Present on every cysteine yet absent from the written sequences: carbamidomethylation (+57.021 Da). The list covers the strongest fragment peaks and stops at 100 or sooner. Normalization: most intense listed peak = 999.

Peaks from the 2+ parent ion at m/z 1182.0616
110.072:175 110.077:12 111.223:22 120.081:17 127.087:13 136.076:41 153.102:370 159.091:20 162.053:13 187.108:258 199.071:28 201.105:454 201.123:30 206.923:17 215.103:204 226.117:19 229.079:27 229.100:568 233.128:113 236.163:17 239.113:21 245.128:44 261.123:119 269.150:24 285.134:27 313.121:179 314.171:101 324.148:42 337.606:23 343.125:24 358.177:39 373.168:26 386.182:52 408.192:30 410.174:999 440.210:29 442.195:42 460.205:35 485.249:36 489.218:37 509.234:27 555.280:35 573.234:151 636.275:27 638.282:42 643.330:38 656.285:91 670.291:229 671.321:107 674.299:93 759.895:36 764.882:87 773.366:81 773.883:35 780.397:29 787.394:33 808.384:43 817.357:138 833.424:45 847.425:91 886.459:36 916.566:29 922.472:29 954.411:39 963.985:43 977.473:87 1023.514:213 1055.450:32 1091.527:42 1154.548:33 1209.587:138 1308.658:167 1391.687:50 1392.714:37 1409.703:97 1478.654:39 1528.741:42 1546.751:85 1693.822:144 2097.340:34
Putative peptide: DVVSGSEVLHWVTHFPYPMY
Assignment confidence: 99%
Not ruled out: none
PTMs: none
Chemical formula: C112H155N25O30S
Taxon: Homo sapiens
Observed mass: 2362.109 Da
Order not shown by the fragments: D1-V2, S4-E7
Assigned peaks: 110.072: imm. H, 120.081: imm. F, 136.076: imm. Y, 159.091: imm. W, 187.108: a2, 201.105: int. PM-CO, 201.123: int. VT, 215.103: b2, 229.100: int. PM, 233.128: int. PY-CO, 239.113: int. TH, 245.128: int. FP, 261.123: int. PY, 285.134: int. HF, 313.121: y2, 314.171: b3, 324.148: int. HW, 358.177: int. PYP, 373.168: int. GSEV, 386.182: int. THF, 408.192: int. FPY, 410.174: y3, 440.210: b5-H2O, 485.249: int. VTHF, 489.218: int. PYPM, 573.234: y4, 656.285: b7-H2O, 670.291: y5, 674.299: b7, 764.882: b14-H2O++, 773.366: b8, 773.883: b14++, 817.357: y6, 847.425: b15++, 886.459: b9, 954.411: y7, 977.473: b17++, 1023.514: b10, 1055.450: y8, 1091.527: b19++, 1154.548: y9, 1209.587: b11, 1308.658: b12, 1391.687: b13-H2O, 1409.703: b13, 1528.741: b14-H2O, 1546.751: b14, 1693.822: b15

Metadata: The origin of the sample is Homo sapiens. Fragmentation method: HCD.